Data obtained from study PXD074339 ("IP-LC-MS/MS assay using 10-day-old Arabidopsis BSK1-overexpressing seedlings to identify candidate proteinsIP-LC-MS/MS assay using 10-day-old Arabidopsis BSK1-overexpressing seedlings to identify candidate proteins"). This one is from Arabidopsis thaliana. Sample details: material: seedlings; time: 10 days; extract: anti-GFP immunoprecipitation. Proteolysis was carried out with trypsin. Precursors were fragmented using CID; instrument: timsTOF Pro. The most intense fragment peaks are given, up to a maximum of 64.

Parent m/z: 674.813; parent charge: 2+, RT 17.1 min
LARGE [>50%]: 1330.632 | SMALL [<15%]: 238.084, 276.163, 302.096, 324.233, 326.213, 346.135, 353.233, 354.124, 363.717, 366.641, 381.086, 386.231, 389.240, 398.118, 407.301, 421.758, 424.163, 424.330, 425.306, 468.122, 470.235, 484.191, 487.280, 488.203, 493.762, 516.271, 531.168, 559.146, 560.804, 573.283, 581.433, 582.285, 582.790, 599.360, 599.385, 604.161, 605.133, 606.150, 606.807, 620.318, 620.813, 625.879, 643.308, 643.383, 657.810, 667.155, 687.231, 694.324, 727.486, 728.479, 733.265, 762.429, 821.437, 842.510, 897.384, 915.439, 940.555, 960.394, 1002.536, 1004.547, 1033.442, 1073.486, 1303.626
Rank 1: [Carbamidomethyl]-EC[Carbamidomethyl]C[Carbamidomethyl]DKPLLEK
Reliability: 0.25
Other contenders: E[Carbamidomethyl]C[Carbamidomethyl]C[Carbamidomethyl]DKPLLEK 0.15
The site of the modification is ambiguous.
Interpreted peaks (best match): [(276.163, "y2"), (389.240, "y3"), (421.758, "y7²⁺"), (424.163, "b6²⁺"), (573.283, "y9-NH3²⁺"), (599.385, "y5"), (604.161, "b4-H2O"), (727.486, "y6"), (842.510, "y7"), (960.394, "b7"), (1002.536, "y8"), (1073.486, "b8")]